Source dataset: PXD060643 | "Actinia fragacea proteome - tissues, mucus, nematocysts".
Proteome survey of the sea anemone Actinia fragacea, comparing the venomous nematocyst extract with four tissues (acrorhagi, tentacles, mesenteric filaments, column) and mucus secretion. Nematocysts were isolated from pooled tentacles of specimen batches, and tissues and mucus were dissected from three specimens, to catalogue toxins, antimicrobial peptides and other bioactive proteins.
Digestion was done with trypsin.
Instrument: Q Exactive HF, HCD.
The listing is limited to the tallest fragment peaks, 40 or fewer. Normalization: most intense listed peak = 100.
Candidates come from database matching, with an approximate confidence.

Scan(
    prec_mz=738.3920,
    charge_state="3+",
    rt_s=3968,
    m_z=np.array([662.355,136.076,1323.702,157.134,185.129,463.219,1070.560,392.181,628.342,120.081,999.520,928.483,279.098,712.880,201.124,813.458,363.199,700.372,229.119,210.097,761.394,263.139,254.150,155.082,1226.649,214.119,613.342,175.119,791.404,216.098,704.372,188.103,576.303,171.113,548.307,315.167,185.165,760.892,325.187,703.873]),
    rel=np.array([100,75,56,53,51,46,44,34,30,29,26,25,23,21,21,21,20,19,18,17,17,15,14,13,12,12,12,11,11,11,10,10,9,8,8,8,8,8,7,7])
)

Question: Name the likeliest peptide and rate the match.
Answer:
1) ALYDIVNTPGVAADLSHISTR - confident

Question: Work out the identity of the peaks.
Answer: y1 at 175.119, y3 at 363.199, y5 at 613.342, y6 at 700.372, y7 at 813.458, y8 at 928.483, y9 at 999.520, y10 at 1070.560, y12 at 1226.649, y13 at 1323.702, y13++ at 662.355, y14++ at 712.880, b2 at 185.129, b4 at 463.219, b5 at 576.303, y14-H2O++ at 703.873, y15-H2O++ at 760.892, y15-NH3++ at 761.394, a2 at 157.134, a5 at 548.307, internal PG at 155.082, internal VA at 171.113, internal NT-CO at 188.103, internal LS at 201.124, internal VN at 214.119, internal NT at 216.098, internal DI at 229.119, internal PGV at 254.150, internal YD at 279.098, internal VNT at 315.167, internal PGVA at 325.187, internal LYD at 392.181, Imm-Y at 136.076, y14-H2O++ isotope at 704.372

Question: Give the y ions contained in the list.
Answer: y1, y3, y5, y6, y7, y8, y9, y10, y12, y13 and y14.